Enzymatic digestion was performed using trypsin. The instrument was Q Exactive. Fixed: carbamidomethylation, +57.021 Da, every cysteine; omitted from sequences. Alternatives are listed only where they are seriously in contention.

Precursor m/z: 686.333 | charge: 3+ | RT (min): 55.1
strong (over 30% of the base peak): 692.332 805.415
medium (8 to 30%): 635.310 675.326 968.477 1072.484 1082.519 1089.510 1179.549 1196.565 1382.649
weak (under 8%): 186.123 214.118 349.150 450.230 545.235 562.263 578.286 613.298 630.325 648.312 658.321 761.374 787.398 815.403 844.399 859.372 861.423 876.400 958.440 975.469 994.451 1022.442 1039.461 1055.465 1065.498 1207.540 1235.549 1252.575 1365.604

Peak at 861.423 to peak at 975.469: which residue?
The gap is 114.046, which matches asparagine (N), residue mass 114.043.

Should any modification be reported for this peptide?
No modification to report.

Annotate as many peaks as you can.
450.230 -> y4, 578.286 -> y5 +Q, 635.310 -> y6 +G, 692.332 -> y7 +G, 805.415 -> y8 +L, 968.477 -> y9 +Y, 1082.519 -> y10 +N, 1196.565 -> y11 +N, 1382.649 -> y12 +W, 214.118 -> b2 +NV, 562.263 -> b5 +ANY, 861.423 -> b7 +LW, 975.469 -> b8 +N, 1089.510 -> b9 +N, 1252.575 -> b10 +Y, 787.398 -> y8-H2O, 1065.498 -> y10-NH3, 545.235 -> b5-NH3, 658.321 -> b6-NH3, 844.399 -> b7-NH3, 958.440 -> b8-NH3, 1072.484 -> b9-NH3, 1235.549 -> b10-NH3, 186.123 -> a2, 349.150 -> internal ANY

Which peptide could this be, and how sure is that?
NVANYLWNNYLGGQSTSR, 99%

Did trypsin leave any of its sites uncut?
There are none.